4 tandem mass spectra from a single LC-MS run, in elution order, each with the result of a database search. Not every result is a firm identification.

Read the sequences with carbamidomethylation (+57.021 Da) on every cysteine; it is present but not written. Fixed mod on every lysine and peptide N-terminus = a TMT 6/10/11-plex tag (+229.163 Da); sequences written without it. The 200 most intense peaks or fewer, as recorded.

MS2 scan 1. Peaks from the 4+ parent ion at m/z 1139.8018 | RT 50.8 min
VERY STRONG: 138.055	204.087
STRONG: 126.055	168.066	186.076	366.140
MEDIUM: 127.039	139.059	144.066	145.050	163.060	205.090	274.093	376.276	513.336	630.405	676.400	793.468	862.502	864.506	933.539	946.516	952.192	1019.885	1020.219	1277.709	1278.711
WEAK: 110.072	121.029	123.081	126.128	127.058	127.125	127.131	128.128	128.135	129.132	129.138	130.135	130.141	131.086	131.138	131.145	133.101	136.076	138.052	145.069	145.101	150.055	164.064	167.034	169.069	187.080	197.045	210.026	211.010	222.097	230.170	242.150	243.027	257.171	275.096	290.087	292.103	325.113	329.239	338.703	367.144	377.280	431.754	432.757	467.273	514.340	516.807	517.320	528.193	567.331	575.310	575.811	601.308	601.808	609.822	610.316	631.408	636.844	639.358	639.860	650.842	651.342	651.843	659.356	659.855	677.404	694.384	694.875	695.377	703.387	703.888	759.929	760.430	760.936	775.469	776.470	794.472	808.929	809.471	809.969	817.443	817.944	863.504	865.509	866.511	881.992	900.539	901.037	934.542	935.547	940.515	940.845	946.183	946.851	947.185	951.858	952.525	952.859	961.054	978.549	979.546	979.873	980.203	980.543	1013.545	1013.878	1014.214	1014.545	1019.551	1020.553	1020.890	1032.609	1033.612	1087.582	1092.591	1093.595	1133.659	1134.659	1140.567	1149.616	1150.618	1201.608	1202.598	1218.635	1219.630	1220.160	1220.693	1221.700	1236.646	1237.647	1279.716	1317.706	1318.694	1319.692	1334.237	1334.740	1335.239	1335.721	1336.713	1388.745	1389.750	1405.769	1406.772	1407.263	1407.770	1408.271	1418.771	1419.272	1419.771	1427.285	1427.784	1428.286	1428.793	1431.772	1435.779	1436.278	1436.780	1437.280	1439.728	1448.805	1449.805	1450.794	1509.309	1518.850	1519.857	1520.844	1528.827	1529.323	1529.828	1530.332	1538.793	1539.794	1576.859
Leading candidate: VSTLYANNGSVLQGSTVASVYHK carrying about 1703 Da of N-glycan of unsettled composition [90%]
Interpreted peaks:
110.072: immonium H
126.128: reporter
127.125: reporter
127.131: reporter
128.128: reporter
128.135: reporter
129.132: reporter
129.138: reporter
130.135: reporter
130.141: reporter
131.138: reporter
131.145: reporter
136.076: immonium Y
138.055: HexNAc fragment oxonium
139.059: HexNAc fragment oxonium isotope
144.066: HexNAc fragment oxonium
145.069: HexNAc fragment oxonium isotope
168.066: HexNAc-2H2O oxonium
169.069: HexNAc-2H2O oxonium isotope
186.076: HexNAc-H2O oxonium
187.080: HexNAc-H2O oxonium isotope
204.087: HexNAc oxonium
205.090: HexNAc oxonium isotope
230.170: whole tag
242.150: int. LQ
338.703: y3++
366.140: HexHexNAc oxonium
367.144: HexHexNAc oxonium isotope
376.276: y1
377.280: y1 isotope
431.754: y5++
467.273: y6++
513.336: y2
514.340: y2 isotope
517.320: b3
528.193: Hex2HexNAc oxonium
630.405: b4
631.408: b4 isotope
639.358: y10++
639.860: y10++ isotope
676.400: y3
677.404: y3 isotope
694.875: y11-NH3++
695.377: y11-NH3++ isotope
703.387: y11++
703.888: y11++ isotope
759.929: y12++
760.430: y12++ isotope
760.936: y12++ 2nd isotope
775.469: y4
776.470: y4 isotope
793.468: b5
794.472: b5 isotope
809.471: y13++
809.969: y13++ isotope
862.502: y5
863.504: y5 isotope
864.506: b6
865.509: b6 isotope
866.511: b6 2nd isotope
933.539: y6
934.542: y6 isotope
935.547: y6 2nd isotope
951.858: Y0+++
952.192: Y0+++ isotope
952.525: Y0+++ 2nd isotope
952.859: Y0+++ 3rd isotope
978.549: b7
979.546: b7 isotope
980.543: b7 2nd isotope
1019.551: Y1+++
1019.885: Y1+++ isotope
1020.219: Y1+++ 2nd isotope
1020.553: Y1+++ 3rd isotope
1032.609: y7
1033.612: y7 isotope
1092.591: b8
1093.595: b8 isotope
1133.659: y8
1134.659: y8 isotope
1149.616: b9
1150.618: b9 isotope
1218.635: b10-H2O
1220.693: y9
1221.700: y9 isotope
1236.646: b10
1237.647: b10 isotope
1277.709: y10
1278.711: y10 isotope
1279.716: y10 2nd isotope
1317.706: b11-H2O
1318.694: b11-NH3
1319.692: b11-NH3 isotope
1335.721: b11
1336.713: b11 isotope
1388.745: y11-NH3
1389.750: y11-NH3 isotope
1405.769: y11
1406.772: y11 isotope
1407.770: y11 2nd isotope
1427.285: Y0++
1427.784: Y0++ isotope
1428.286: Y0++ 2nd isotope
1428.793: Y0++ 3rd isotope
1431.772: b12-NH3
1448.805: b12
1449.805: b12 isotope
1518.850: y12
1519.857: y12 isotope
1528.827: Y1++
1529.323: Y1++ isotope
1529.828: Y1++ 2nd isotope
1530.332: Y1++ 3rd isotope

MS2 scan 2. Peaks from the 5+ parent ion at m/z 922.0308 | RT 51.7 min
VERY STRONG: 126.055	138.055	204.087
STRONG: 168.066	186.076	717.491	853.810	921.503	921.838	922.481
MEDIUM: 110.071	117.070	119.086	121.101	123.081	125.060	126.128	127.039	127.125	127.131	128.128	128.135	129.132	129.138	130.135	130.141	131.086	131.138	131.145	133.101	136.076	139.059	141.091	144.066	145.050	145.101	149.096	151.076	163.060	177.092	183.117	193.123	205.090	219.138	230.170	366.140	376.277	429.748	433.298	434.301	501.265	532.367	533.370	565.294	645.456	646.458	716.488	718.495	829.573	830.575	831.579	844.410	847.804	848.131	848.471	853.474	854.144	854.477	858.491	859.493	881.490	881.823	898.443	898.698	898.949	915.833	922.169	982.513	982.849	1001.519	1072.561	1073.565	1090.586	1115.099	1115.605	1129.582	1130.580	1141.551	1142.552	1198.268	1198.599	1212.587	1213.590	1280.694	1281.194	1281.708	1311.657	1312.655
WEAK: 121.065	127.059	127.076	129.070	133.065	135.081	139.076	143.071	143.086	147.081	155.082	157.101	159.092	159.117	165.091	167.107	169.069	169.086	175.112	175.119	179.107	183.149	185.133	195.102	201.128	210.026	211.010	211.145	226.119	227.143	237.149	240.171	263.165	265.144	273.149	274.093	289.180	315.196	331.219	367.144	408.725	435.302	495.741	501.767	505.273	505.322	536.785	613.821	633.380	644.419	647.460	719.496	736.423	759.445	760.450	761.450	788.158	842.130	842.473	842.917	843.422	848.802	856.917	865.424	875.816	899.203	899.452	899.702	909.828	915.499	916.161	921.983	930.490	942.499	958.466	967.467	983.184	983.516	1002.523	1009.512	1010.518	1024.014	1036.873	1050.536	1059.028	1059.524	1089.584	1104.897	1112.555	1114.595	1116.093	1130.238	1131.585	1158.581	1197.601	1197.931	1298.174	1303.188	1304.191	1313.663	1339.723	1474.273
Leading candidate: unassigned

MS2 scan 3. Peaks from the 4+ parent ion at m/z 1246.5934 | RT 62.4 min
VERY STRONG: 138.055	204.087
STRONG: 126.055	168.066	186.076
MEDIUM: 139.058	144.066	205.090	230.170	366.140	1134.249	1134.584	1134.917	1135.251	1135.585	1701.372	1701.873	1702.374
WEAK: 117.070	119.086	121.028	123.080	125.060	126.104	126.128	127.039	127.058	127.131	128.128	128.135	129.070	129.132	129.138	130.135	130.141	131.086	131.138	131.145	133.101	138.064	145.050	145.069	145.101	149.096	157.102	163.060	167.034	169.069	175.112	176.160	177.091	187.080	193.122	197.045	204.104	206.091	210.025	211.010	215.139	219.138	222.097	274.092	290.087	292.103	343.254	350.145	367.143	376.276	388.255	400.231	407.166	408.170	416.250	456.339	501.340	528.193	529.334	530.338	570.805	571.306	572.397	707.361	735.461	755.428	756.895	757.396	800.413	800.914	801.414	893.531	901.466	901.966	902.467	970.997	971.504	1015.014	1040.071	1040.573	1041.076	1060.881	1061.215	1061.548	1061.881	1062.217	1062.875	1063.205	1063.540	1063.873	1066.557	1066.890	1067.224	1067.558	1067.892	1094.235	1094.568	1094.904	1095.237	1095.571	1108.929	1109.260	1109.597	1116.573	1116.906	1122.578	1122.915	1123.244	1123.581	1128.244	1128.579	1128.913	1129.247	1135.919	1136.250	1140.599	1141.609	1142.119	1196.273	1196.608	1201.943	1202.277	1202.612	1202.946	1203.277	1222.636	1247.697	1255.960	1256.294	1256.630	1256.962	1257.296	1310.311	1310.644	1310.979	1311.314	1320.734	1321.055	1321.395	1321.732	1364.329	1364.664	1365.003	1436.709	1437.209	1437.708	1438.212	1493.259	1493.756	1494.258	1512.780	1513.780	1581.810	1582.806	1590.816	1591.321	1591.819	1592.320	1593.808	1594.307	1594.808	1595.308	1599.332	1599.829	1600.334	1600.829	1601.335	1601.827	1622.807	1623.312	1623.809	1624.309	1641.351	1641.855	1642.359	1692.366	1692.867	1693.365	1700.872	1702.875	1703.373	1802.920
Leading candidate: WIPENRDCLVSPPFSYNGTYKPV carrying about 1785 Da of N-glycan of unsettled composition, taking the precursor as the M+1 isotope peak [90%]
Interpreted peaks:
126.128: reporter
127.131: reporter
128.128: reporter
128.135: reporter
129.132: reporter
129.138: reporter
130.135: reporter
130.141: reporter
131.138: reporter
131.145: reporter
138.055: HexNAc fragment oxonium
139.058: HexNAc fragment oxonium isotope
144.066: HexNAc fragment oxonium
145.069: HexNAc fragment oxonium isotope
168.066: HexNAc-2H2O oxonium
169.069: HexNAc-2H2O oxonium isotope
186.076: HexNAc-H2O oxonium
187.080: HexNAc-H2O oxonium isotope
204.087: HexNAc oxonium
205.090: HexNAc oxonium isotope
206.091: HexNAc oxonium 2nd isotope
215.139: y2
230.170: whole tag
366.140: HexHexNAc oxonium
367.143: HexHexNAc oxonium isotope
416.250: b1
528.193: Hex2HexNAc oxonium
529.334: b2
530.338: b2 isotope
570.805: b7++
571.306: b7++ isotope
572.397: y3
755.428: b4
756.895: b10++
757.396: b10++ isotope
800.413: b11++
800.914: b11++ isotope
801.414: b11++ 2nd isotope
893.531: y6
1066.557: Y0+++
1066.890: Y0+++ isotope
1067.224: Y0+++ 2nd isotope
1067.558: Y0+++ 3rd isotope
1134.249: Y1+++
1134.584: Y1+++ isotope
1134.917: Y1+++ 2nd isotope
1135.251: Y1+++ 3rd isotope
1201.943: Y2+++
1202.277: Y2+++ isotope
1202.612: Y2+++ 2nd isotope
1202.946: Y2+++ 3rd isotope
1255.960: Y3+++
1256.294: Y3+++ isotope
1256.630: Y3+++ 2nd isotope
1256.962: Y3+++ 3rd isotope
1512.780: b10
1513.780: b10 isotope
1599.332: Y0++
1599.829: b11
1600.829: b11 isotope
1601.827: b11 2nd isotope
1700.872: Y1++
1701.372: Y1++ isotope
1701.873: Y1++ 2nd isotope
1702.374: Y1++ 3rd isotope

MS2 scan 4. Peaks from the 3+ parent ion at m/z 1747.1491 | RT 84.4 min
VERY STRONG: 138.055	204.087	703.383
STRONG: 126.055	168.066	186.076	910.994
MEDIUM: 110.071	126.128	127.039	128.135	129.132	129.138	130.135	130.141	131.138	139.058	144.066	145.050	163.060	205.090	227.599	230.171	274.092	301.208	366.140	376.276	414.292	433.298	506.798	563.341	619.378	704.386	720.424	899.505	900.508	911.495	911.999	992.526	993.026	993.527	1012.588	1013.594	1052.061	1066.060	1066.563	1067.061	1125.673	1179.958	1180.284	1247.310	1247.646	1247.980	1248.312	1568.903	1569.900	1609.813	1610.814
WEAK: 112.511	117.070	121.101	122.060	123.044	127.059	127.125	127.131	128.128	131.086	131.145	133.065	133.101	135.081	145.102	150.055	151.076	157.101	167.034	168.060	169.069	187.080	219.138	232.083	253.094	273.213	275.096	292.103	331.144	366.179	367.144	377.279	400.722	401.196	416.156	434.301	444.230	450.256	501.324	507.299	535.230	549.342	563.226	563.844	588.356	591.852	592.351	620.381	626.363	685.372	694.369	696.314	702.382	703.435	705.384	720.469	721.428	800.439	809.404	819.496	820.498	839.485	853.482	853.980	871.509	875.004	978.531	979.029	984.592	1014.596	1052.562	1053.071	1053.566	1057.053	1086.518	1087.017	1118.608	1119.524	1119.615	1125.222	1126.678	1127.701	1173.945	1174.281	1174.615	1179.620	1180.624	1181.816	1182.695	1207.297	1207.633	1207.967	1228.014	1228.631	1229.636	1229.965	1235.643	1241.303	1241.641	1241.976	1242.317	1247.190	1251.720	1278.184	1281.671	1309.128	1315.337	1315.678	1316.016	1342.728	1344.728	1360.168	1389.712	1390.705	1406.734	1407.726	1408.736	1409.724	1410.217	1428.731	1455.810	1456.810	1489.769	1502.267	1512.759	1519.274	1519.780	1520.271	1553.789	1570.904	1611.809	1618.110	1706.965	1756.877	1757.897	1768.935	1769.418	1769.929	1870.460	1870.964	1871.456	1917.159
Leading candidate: ALSSDPVIIGCLIHDYFPSGTMNVTWGK plus an N-glycan near 1703 Da; its composition is open [90%]
Interpreted peaks:
110.071: immonium H
126.128: reporter
127.125: reporter
127.131: reporter
128.128: reporter
128.135: reporter
129.132: reporter
129.138: reporter
130.135: reporter
130.141: reporter
131.138: reporter
131.145: reporter
138.055: HexNAc fragment oxonium
139.058: HexNAc fragment oxonium isotope
144.066: HexNAc fragment oxonium
168.066: HexNAc-2H2O oxonium
169.069: HexNAc-2H2O oxonium isotope
186.076: HexNAc-H2O oxonium
187.080: HexNAc-H2O oxonium isotope
204.087: HexNAc oxonium
205.090: HexNAc oxonium isotope
230.171: whole tag
253.094: int. HD
273.213: a1
301.208: b1
331.144: int. IGC
366.140: HexHexNAc oxonium
366.179: int. IHD
367.144: HexHexNAc oxonium isotope
376.276: y1
377.279: y1 isotope
414.292: b2
416.156: int. HDY
433.298: y2
434.301: y2 isotope
444.230: int. IIGC
501.324: b3
563.226: int. HDYF
588.356: b4
619.378: y3
620.381: y3 isotope
685.372: b5-H2O
703.383: b5
704.386: b5 isotope
705.384: b5 2nd isotope
720.424: y4
721.428: y4 isotope
800.439: b6
819.496: y5
820.498: y5 isotope
853.482: b14++
853.980: b14++ isotope
871.509: a7
899.505: b7
900.508: b7 isotope
910.994: b15++
911.495: b15++ isotope
911.999: b15++ 2nd isotope
984.592: a8
992.526: b16++
993.026: b16++ isotope
993.527: b16++ 2nd isotope
1012.588: b8
1013.594: b8 isotope
1014.596: b8 2nd isotope
1066.060: b17++
1066.563: b17++ isotope
1067.061: b17++ 2nd isotope
1125.673: b9
1126.678: b9 isotope
1179.620: Y0+++
1179.958: Y0+++ isotope
1180.284: Y0+++ 2nd isotope
1180.624: Y0+++ 3rd isotope
1182.695: b10
1247.310: Y1+++
1247.646: Y1+++ isotope
1247.980: Y1+++ 2nd isotope
1248.312: Y1+++ 3rd isotope
1342.728: b11
1389.712: y11-NH3
1390.705: y11-NH3 isotope
1406.734: y11
1407.726: y11 isotope
1408.736: y11 2nd isotope
1455.810: b12
1456.810: b12 isotope
1553.789: y12
1568.903: b13
1569.900: b13 isotope
1570.904: b13 2nd isotope
1609.813: y27-H2O++
1870.460: Y1++
1870.964: Y1++ isotope
1871.456: Y1++ 2nd isotope

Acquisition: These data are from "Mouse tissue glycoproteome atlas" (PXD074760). Species of origin: Mus musculus. RIPA lysis, acetone precipitation, reduction/alkylation, trypsin digestion, TMT11plex labelling per tissue (5 male, 5 female, pooled reference), ZIC-HILIC glycopeptide enrichment; nanoLC on Aurora column, Orbitrap Exploris 240, positive DDA, stepped HCD for glycopeptides. Conditions of this sample: strain: C57BL/6N; material: small intestine; extract: glycopeptide enriched (ZIC-HILIC); sex: 5 male and 5 female mice plus pooled reference in one TMT set. Proteins were proteolysed with trypsin. Fragmentation was carried out by HCD, with Orbitrap Exploris 240 as the instrument.